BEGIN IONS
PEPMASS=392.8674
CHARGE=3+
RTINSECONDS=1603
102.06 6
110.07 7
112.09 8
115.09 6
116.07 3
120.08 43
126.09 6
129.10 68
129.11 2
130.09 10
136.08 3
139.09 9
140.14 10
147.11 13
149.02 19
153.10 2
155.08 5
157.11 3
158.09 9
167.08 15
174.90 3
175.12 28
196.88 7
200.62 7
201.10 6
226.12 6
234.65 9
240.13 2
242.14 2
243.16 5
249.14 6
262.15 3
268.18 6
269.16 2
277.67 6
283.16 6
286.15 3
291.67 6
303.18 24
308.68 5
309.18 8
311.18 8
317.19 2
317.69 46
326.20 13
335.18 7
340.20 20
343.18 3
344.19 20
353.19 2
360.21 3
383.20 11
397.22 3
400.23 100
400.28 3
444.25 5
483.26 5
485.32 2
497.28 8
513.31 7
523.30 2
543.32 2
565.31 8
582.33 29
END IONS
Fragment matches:
- 400.23: y(4)
- 582.33: b(5)-H3PO4
- 175.12: y(1)
- 303.18: y(3)
- 340.20: b(6)-H3PO4^2+
- 383.20: y(4)-NH3
- 158.09: y(1)-NH3
- 497.28: y(5)
- 112.09: R-NH3 immonium
- 200.62: y(4)^2+
- 513.31: b(4)
- 249.14: y(5)^2+
- 226.12: int. PGA
- 291.67: b(5)-H3PO4^2+
- 268.18: b(2)-NH3
- 102.06: E immonium
- 360.21: parent-H3PO4^3+
- 286.15: y(3)-NH3
- 157.11: y(1)-H2O
- 397.22: b(3)-NH3
- 129.11: R immonium
- 485.32: a(4)
Proposed sequence: KREVS(+79.97)PPGAR, very strong
PTMs: phosphorylation on S5 | Elemental formula: C46H82N17O17P | Theoretical neutral mass: 1175.5812 Da | Precursor error: -0.7 ppm | Bonds covered: 5 of 9 | Source protein: Biorientation of chromosomes in cell division protein 1-like 1 (BOD1L1, Q8NFC6) | Protein positions: 3025-3034 | Organism: Homo sapiens

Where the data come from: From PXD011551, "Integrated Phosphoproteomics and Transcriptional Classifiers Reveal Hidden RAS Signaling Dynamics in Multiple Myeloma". The sample is from Homo sapiens. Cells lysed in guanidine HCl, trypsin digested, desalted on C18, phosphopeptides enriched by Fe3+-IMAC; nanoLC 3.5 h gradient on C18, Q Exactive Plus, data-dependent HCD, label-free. Sample conditions: health: multiple myeloma; strain: AMO-1; extract: phosphopeptide enrichment (Fe3+-IMAC). Digestion enzyme: trypsin. The measurements used Q Exactive Plus as the mass spectrometer and HCD for fragmentation.